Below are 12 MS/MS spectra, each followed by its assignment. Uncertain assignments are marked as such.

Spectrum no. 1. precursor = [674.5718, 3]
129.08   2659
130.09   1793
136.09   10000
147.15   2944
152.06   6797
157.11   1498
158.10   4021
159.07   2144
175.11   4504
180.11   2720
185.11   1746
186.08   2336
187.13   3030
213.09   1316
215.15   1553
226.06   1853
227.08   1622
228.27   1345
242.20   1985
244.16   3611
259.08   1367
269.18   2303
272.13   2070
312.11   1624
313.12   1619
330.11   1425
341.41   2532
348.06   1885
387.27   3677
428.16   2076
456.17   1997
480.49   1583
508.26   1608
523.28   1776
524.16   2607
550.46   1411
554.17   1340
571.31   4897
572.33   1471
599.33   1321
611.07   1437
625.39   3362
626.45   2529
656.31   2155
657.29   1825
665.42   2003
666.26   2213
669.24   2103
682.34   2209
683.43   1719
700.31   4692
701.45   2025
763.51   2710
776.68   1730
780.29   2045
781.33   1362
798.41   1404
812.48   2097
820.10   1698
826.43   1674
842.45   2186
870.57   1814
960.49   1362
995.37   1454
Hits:
- GPSS(ph)QEDESGGLEDS(ph)PDR | 55%
- GPSSQEDES(ph)GGLEDS(ph)PDR | 25%
- GPS(ph)SQEDESGGLEDS(ph)PDR | 15%
The doubt is over which residue is modified.
Ions assigned under the best match: 175.11 = y1 +R, 387.27 = y3 +PD, 554.17 = y4 +S(ph), 669.24 = y5 +D, 798.41 = y6 +E, 242.20 = b3 +GPS, 666.26 = b6 +S(ph)QE, 157.11 = y1-H2O, 158.10 = y1-NH3, 272.13 = y2-H2O, 571.31 = y5-H3PO4, 700.31 = y6-H3PO4, 780.29 = y6-H2O, 456.17 = y4-H3PO4 or y7 2+, 572.33 = y5-H3PO4 iso1, 701.45 = y6-H3PO4 iso1

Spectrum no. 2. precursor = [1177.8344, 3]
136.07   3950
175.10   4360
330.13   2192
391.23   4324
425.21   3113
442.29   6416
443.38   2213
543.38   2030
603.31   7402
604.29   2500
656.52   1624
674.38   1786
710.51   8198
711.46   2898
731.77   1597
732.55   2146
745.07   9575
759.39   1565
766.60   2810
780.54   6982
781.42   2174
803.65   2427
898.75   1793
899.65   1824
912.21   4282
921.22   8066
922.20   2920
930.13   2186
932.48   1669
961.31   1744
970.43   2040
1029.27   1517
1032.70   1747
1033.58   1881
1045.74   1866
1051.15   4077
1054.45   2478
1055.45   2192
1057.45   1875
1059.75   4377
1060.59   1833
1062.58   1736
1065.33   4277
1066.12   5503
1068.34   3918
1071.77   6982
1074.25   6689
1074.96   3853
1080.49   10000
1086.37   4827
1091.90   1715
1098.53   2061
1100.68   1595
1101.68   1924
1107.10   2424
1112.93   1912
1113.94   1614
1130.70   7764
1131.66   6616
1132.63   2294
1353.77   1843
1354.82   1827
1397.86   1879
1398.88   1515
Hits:
- FSRPDESSQNRDS(ph)APTT(ph)PTS(ph)PTEFLTPGLR | 35%
- FSRPDES(ph)SQNRDSAPTT(ph)PTS(ph)PTEFLTPGLR | 10%
- FSRPDESSQNRDSAPT(ph)T(ph)PTS(ph)PTEFLTPGLR | 5%
- FSRPDESSQNRDS(ph)APTTPT(ph)S(ph)PTEFLTPGLR | 5%
The doubt is over which residue is modified.
Ions assigned under the best match: 175.10 = y1 +R, 442.29 = y4 +PGL, 543.38 = y5 +T, 656.52 = y6 +L, 932.48 = y8 +EF, 1033.58 = y9 +T, 1130.70 = y10 +P, 391.23 = b3 +FSR, 603.31 = b5 +PD, 710.51 = b12 2+, 745.07 = b13-H3PO4 2+, 780.54 = b14-H3PO4 2+, 443.38 = y4 iso1, 604.29 = b5 iso1, 1131.66 = y10 iso1

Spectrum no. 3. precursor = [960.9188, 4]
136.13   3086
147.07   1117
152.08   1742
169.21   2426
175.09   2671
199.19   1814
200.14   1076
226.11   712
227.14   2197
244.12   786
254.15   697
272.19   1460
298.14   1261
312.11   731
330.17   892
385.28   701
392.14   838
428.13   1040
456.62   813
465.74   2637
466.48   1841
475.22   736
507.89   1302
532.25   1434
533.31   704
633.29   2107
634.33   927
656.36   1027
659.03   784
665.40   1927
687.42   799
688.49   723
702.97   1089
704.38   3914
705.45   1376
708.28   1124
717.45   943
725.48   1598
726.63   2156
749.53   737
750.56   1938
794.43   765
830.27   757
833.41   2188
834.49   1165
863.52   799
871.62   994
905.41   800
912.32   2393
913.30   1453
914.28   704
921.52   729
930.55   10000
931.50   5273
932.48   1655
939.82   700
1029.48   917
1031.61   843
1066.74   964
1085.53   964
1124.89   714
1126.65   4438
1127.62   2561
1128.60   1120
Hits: not identified

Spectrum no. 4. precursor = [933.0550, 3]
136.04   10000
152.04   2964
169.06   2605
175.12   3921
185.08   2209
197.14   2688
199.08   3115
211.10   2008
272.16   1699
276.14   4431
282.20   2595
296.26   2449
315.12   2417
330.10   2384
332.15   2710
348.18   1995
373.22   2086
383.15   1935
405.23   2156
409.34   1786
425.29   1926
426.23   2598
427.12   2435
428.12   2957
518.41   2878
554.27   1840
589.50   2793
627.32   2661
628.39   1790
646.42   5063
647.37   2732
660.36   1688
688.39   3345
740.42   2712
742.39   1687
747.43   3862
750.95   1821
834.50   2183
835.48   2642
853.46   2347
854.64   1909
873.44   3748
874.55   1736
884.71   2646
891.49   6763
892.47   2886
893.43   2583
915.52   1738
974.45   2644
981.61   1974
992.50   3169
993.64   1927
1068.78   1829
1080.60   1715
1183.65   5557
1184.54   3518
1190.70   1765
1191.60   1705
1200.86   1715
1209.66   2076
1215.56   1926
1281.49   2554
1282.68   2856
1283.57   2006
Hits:
- S(ph)DISERPSVDDVES(ph)ETGSTGALETR | 40%
- SDISERPS(ph)VDDVES(ph)ETGSTGALETR | 30%
- SDIS(ph)ERPSVDDVES(ph)ETGSTGALETR | 10%
- S(ph)DISERPSVDDVESET(ph)GSTGALETR | 5%
The doubt is over which residue is modified.
Ions assigned under the best match: 175.12 = y1 +R, 276.14 = y2 +T, 405.23 = y3 +E, 518.41 = y4 +L, 589.50 = y5 +A, 646.42 = y6 +G, 747.43 = y7 +T, 834.50 = y8 +S, 891.49 = y9 +G, 992.50 = y10 +T, 1281.49 = b11, 660.36 = y13-H3PO4 2+, 185.08 = b2-H3PO4, 1183.65 = b11-H3PO4, 873.44 = y9-H2O or y16 2+, 647.37 = y6 iso1, 892.47 = y9 iso1, 993.64 = y10 iso1, 1184.54 = b11-H3PO4 iso1

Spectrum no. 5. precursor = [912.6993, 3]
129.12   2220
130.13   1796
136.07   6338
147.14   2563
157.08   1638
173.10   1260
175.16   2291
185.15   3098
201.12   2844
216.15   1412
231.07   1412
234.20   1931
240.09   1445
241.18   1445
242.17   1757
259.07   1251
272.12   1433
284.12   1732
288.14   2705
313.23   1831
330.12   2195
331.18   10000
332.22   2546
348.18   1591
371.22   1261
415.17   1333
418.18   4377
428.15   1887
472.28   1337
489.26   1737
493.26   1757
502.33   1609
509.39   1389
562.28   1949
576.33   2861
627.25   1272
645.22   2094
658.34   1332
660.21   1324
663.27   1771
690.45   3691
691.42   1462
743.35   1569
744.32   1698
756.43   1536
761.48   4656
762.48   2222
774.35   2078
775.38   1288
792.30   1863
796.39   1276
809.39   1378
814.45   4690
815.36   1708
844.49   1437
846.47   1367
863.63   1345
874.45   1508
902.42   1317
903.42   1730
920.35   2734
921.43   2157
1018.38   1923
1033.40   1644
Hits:
- FDDS(ph)DTEQIAEEGDDNLANSASPSK with an M+1 precursor | 80%
- FDDSDT(ph)EQIAEEGDDNLANSASPSK with an M+1 precursor | 15%
The doubt is over which residue is modified.
Ions assigned under the best match: 147.14 = y1 +K, 234.20 = y2 +S, 331.18 = y3 +P, 418.18 = y4 +S, 489.26 = y5 +A, 576.33 = y6 +S, 690.45 = y7 +N, 761.48 = y8 +A, 660.21 = b5, 1018.38 = b8 +TEQ, 129.12 = y1-H2O, 216.15 = y2-H2O, 313.23 = y3-H2O, 472.28 = y5-NH3, 562.28 = b5-H3PO4, 663.27 = b6-H3PO4, 792.30 = b7-H3PO4, 920.35 = b8-H3PO4, 1033.40 = b9-H3PO4, 743.35 = y8-H2O or b6-H2O, 874.45 = y9 or b15 2+, 691.42 = y7 iso1, 762.48 = y8 iso1

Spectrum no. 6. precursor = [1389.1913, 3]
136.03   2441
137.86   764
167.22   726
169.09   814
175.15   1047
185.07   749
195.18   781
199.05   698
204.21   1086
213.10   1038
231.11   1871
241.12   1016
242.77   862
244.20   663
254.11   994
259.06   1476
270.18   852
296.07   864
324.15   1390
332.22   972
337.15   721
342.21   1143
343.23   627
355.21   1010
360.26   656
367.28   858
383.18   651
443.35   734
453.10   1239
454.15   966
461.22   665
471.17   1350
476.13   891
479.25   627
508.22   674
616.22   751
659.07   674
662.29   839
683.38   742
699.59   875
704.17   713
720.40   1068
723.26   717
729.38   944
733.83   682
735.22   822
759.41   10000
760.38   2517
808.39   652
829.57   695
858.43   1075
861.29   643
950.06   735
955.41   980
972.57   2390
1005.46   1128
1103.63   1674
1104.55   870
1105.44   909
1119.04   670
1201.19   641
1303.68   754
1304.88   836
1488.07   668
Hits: unknown

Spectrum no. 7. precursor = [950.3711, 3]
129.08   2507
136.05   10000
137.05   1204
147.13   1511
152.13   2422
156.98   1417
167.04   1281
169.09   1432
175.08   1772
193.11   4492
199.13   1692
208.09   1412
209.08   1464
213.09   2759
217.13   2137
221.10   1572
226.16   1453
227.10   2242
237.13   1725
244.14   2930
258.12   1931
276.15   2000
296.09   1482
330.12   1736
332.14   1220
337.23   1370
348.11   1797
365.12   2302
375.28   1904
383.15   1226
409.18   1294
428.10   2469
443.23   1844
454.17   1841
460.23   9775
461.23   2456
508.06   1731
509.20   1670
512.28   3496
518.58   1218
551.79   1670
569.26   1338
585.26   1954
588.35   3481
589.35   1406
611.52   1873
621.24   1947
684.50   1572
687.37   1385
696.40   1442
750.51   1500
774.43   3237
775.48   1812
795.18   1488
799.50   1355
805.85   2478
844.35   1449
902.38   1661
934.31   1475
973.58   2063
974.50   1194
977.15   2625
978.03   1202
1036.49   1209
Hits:
- GYSS(ph)PEPDIQDS(ph)S(ph)GSEAQSVKPSTR | 20%
- GYSS(ph)PEPDIQDS(ph)SGS(ph)EAQSVKPSTR | 20%
- GYSS(ph)PEPDIQDSS(ph)GS(ph)EAQSVKPSTR | 15%
- GYS(ph)S(ph)PEPDIQDSS(ph)GSEAQSVKPSTR | 10%
The doubt is over which residue is modified.
Ions assigned under the best match: 175.08 = y1 +R, 276.15 = y2 +T, 460.23 = y4 +PS, 588.35 = y5 +K, 687.37 = y6 +V, 774.43 = y7 +S, 902.38 = y8 +Q, 973.58 = y9 +A, 551.79 = y10 2+ +E, 221.10 = b2 +GY, 258.12 = y2-H2O, 443.23 = y4-NH3, 799.50 = y15-H3PO4 2+, 193.11 = a2, 136.05 = imm. Y, 461.23 = y4 iso1, 589.35 = y5 iso1, 775.48 = y7 iso1

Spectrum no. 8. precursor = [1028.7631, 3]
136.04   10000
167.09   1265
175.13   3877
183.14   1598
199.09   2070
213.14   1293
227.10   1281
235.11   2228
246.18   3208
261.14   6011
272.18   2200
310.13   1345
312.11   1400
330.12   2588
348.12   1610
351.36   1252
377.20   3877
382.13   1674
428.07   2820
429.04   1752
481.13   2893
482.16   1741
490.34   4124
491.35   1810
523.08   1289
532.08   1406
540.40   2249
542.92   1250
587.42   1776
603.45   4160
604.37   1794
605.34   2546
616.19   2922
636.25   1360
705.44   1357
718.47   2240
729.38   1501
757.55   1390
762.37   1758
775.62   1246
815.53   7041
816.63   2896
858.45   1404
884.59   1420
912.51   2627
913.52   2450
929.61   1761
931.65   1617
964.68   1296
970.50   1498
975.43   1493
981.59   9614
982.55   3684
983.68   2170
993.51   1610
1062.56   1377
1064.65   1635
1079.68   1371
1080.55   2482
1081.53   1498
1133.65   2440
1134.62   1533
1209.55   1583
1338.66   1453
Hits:
- DMPHPLAGSSSEEAVGGDST(ph)PS(ph)PDLLMAR | 70%
- DMPHPLAGSSSEEAVGGDS(ph)TPS(ph)PDLLMAR | 30%
The doubt is over which residue is modified.
Ions assigned under the best match: 175.13 = y1 +R, 246.18 = y2 +A, 377.20 = y3 +M, 490.34 = y4 +L, 603.45 = y5 +L, 718.47 = y6 +D, 815.53 = y7 +P, 982.55 = y8 +S(ph), 1079.68 = y9 +P, 540.40 = y9 2+, 1133.65 = y21 2+, 481.13 = b4, 762.37 = b7 +PLA, 993.51 = b10 +GSS, 1080.55 = b11 +S, 1209.55 = b12 +E, 605.34 = b12 2+, 1338.66 = b13 +E, 705.44 = b14 2+ +A, 884.59 = y8-H3PO4, 981.59 = y9-H3PO4, 929.61 = y17-H2O 2+, 975.43 = b10-H2O, 1062.56 = b11-H2O or y9-NH3, 491.35 = y4 iso1, 604.37 = y5 iso1, 816.63 = y7 iso1, 983.68 = y8 iso1, 1081.53 = b11 iso1

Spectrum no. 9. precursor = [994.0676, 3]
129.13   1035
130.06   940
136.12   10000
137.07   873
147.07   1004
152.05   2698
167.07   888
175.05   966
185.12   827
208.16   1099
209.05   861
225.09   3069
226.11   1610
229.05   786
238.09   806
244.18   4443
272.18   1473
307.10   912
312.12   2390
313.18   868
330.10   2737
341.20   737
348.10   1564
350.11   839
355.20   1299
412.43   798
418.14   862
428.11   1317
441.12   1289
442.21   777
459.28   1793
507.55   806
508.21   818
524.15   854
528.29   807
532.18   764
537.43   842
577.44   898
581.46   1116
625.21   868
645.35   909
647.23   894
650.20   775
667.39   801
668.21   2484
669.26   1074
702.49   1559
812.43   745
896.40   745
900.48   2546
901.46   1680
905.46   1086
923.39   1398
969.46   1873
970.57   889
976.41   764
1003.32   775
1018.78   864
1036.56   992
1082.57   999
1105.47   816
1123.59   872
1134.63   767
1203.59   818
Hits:
- SHSESAS(ph)PSALSSS(ph)PNNLS(ph)PTGWSQPK | 70%
- SHSESAS(ph)PSALSS(ph)SPNNLS(ph)PTGWSQPK | 20%
- SHSESAS(ph)PSALS(ph)SSPNNLS(ph)PTGWSQPK | 5%
The doubt is over which residue is modified.
Ions assigned under the best match: 147.07 = y1 +K, 244.18 = y2 +P, 459.28 = y4 +SQ, 645.35 = y5 +W, 702.49 = y6 +G, 900.48 = y8 +PT, 225.09 = b2 +SH, 312.12 = b3 +S, 441.12 = b4 +E, 528.29 = b5 +S, 1134.63 = b11, 129.13 = y1-H2O, 355.20 = y3-NH3, 969.46 = y9-H3PO4, 1082.57 = y10-H3PO4, 668.21 = b7-H3PO4, 923.39 = b10-H3PO4, 1003.32 = b10-H2O, 1036.56 = b11-H3PO4, 1123.59 = b12-H3PO4, 669.26 = b7-H3PO4 iso1, 901.46 = y8 iso1, 970.57 = y9-H3PO4 iso1

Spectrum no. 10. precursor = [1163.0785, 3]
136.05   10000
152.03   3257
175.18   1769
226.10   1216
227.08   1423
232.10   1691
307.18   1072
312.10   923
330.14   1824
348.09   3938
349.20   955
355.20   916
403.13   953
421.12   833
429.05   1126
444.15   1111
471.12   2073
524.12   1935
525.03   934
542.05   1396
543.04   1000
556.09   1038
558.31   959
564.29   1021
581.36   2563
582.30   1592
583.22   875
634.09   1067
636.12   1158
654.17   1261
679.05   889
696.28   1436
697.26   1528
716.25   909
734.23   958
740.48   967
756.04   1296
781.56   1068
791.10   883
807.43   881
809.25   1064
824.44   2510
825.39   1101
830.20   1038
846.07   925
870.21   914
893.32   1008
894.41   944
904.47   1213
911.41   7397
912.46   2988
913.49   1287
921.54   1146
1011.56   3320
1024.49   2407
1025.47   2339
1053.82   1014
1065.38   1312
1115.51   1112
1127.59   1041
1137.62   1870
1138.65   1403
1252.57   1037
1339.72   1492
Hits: no reliable match

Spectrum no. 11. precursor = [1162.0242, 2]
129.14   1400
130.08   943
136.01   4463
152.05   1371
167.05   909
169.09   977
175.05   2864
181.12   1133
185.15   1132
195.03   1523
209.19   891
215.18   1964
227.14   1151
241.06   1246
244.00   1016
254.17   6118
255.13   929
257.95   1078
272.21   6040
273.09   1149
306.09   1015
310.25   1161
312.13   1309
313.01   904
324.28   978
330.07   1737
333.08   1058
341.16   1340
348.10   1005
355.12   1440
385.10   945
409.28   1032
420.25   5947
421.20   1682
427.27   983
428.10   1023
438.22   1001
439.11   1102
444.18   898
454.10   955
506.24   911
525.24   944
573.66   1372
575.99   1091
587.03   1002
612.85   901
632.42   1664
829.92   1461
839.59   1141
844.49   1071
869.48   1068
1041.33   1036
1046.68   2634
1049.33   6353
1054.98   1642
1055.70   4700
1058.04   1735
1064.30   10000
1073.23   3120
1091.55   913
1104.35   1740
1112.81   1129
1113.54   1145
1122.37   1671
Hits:
- RPPS(ph)PDVIVLSDSEQPSS(ph)PR | 95%
Ions assigned: 175.05 = y1 +R, 272.21 = y2 +P, 439.11 = y3 +S(ph), 254.17 = b2 +RP, 1041.33 = b9, 341.16 = y3-H3PO4, 428.10 = y4-H3PO4, 525.24 = y5-H3PO4, 869.48 = y8-H3PO4, 333.08 = b3-H2O, 420.25 = b4-H3PO4, 632.42 = b6-H3PO4, 844.49 = b8-H3PO4, 129.14 = a1, 421.20 = b4-H3PO4 iso1

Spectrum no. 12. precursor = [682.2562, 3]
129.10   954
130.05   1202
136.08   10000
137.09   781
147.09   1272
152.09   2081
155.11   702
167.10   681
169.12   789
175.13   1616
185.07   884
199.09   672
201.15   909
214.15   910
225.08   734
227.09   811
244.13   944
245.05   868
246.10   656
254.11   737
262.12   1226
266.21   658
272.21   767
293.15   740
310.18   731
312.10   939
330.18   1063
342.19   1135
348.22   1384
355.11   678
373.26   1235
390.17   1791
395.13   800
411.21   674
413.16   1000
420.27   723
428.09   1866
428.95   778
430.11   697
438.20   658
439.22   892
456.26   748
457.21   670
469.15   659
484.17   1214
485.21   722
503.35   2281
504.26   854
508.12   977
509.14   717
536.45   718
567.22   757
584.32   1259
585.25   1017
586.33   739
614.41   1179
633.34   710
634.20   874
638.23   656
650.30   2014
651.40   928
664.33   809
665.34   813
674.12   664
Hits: unknown

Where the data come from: The specimen is from Mus musculus. Note that the instrument was Orbitrap Fusion Lumos. Fragment m/z values are accurate only to about 0.5.